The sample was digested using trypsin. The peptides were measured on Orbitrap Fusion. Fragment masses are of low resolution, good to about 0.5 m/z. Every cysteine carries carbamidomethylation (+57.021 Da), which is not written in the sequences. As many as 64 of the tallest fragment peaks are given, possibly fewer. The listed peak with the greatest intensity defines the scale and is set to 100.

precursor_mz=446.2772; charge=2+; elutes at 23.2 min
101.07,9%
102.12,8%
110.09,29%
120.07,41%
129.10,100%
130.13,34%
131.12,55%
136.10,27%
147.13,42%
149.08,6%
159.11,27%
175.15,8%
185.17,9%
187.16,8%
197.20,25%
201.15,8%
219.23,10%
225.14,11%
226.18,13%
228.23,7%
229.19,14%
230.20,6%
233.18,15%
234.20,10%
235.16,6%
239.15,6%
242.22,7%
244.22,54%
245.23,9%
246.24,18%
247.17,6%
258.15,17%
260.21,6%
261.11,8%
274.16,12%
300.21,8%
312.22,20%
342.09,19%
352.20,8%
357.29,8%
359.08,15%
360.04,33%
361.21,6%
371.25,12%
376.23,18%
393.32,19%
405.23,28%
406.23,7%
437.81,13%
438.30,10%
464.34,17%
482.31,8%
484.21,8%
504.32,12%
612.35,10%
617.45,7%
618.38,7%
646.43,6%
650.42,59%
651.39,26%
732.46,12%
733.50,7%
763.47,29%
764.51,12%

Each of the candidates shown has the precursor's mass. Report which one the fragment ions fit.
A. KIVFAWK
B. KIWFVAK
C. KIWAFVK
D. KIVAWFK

Final answer: C, KIWAFVK.

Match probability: 99%
Identified fragments: 129.10 -> y1-H2O, 650.42 -> y5, 147.13 -> y1, 120.07 -> imm(F), 763.47 -> y6, 159.11 -> imm(W), 651.39 -> y5 isotope, 393.32 -> y3, 376.23 -> y3-NH3, 246.24 -> y2, 464.34 -> y4, 229.19 -> y2-NH3, 764.51 -> y6 isotope, 225.14 -> b2-NH3, 101.07 -> a1, 482.31 -> b4-NH3, 228.23 -> y2-H2O, 242.22 -> b2, 646.43 -> b5